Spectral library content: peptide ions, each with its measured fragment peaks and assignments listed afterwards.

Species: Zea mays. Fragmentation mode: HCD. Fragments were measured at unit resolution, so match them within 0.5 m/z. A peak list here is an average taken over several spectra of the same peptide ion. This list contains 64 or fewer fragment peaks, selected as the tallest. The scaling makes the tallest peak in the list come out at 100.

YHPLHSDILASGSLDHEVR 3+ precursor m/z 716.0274
129.28 13
135.98 18
147.09 11
166.04 15
175.13 15 y(1)
187.19 9
215.18 14
228.18 9
273.19 21 a(2)
274.21 19 y(2)
284.19 46
301.18 100 b(2)
302.11 12
344.20 18
425.93 31 b(7) 2+
456.37 13
457.26 23
468.51 16
479.50 9
482.50 22 b(8) 2+
500.46 14 y(9) 2+ or y(14) 3+
532.27 10
540.33 43 y(4)
541.29 11 y(4) isotope
546.19 12 y(15) 3+
550.37 23
551.41 9
552.37 10
570.55 10
574.54 9 b(10) 2+
616.40 20
619.38 13
624.29 12
655.37 15 y(5)
658.85 10
663.48 13
671.62 10
680.57 23
684.17 27
698.52 13
706.81 10 y(13) 2+
707.61 14
768.50 10 y(6)
776.59 10
818.63 31 y(15) 2+
838.62 10
850.49 10 b(7)
880.56 10
881.53 19
882.48 9
912.51 29 y(8)
913.58 10 y(8) isotope
914.70 14 y(17)-H2O 2+
923.78 61 y(17) 2+
924.59 12
963.57 13 b(8)
999.56 41 y(9)
1000.57 19 y(9) isotope
1070.59 43 y(10)
1071.59 18 y(10) isotope
1115.68 16
1183.73 21 y(11)
1184.80 14 y(11) isotope
1498.81 10 y(14)
Est. probability: 99%

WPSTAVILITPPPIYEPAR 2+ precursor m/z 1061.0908
129.24 6
159.11 9
175.15 6 y(1)
242.15 5
268.14 8
272.24 6
284.25 7 b(2)
286.23 5
339.23 8
343.30 13 y(3) or a(3)
357.23 16
371.32 6 b(3)
376.25 6
428.43 6
438.27 7
454.27 5
456.29 27
457.24 5
472.33 6
498.36 5
515.32 5 a(5)
525.30 4 b(5)-H2O
526.27 5 b(5)-NH3
541.37 5
543.31 6 b(5)
551.41 5
567.39 4
569.41 16
570.35 5
597.49 5
614.44 8 a(6)
624.39 5 b(6)-H2O
625.37 7 b(6)-NH3
642.39 16 b(6)
643.43 4 b(6) isotope
654.54 5
682.52 18
710.49 5
711.51 4
727.53 9 a(7)
730.59 5 y(6)-H2O
755.54 13 b(7)
795.58 6
840.53 5 a(8)
868.58 7 b(8)
942.59 10 y(8)
943.62 6 y(8) isotope
1022.62 7 y(9)-NH3
1039.66 100 y(9)
1040.67 30 y(9) isotope
1096.63 11
1097.74 5
1140.66 66 y(10)
1141.67 22 y(10) isotope
1147.62 5
1253.78 47 y(11)
1254.79 16 y(11) isotope
1366.83 50 y(12)
1367.82 20 y(12) isotope
1479.93 32 y(13)
1480.95 18 y(13) isotope
1579.02 10 y(14)
1579.95 6 y(14) isotope
1650.10 4
Est. probability: 99%

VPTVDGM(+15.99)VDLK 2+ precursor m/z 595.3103
147.11 59 y(1)
169.10 46 a(2)
199.12 100
244.06 22
280.14 29 b(3)-H2O
298.15 39 b(3)
351.14 23
354.98 61
369.18 17 a(4)
472.20 27
488.30 21 y(9)-H2O 2+
569.27 27 b(6)
614.28 24
678.23 39 y(6)
729.33 48
793.35 76 y(7)
794.36 31 y(7) isotope
828.36 22
829.36 18
831.34 29
892.37 76 y(8)
893.36 31 y(8) isotope
921.39 85
929.45 51
930.43 36
993.45 79 y(9)
994.46 40 y(9) isotope
1026.43 16 b(10)-NH3
Est. probability: 99%

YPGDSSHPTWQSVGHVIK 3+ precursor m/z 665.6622
110.21 17 immonium H
129.24 28
130.15 16
136.08 100 immonium Y
147.09 30 y(1)
157.09 21
159.15 26 immonium W
169.02 16
171.11 16
173.18 12
175.10 13
183.14 12
185.10 16
199.15 16
212.04 12
233.06 16 a(2)
260.08 19 y(2)
261.16 15
270.08 16
389.96 12
431.22 12
444.39 12
445.26 14
456.10 17
457.22 14
466.15 12
480.23 12
484.14 15
492.05 23
510.21 12
547.46 12
552.40 28
553.26 28 y(5)
563.09 14
564.33 13
565.47 19
581.27 34
582.16 13
588.16 12
605.42 28
611.47 92 y(17) 3+
614.24 12
626.47 28 y(11) 2+
643.27 13
652.36 12 y(6)
660.03 13
679.32 13
688.85 19
738.34 18 y(13) 2+
739.31 20 y(7)
740.29 20
741.40 12
743.97 15
772.58 13
829.32 14
859.13 14
867.64 36 y(8) or y(16) 2+
868.45 36
907.47 31 y(17)-H2O 2+
916.55 32 y(17) 2+
917.30 19
1053.44 17 y(9)
1251.54 22 y(11)
1252.59 16 y(11) isotope
Est. probability: 99%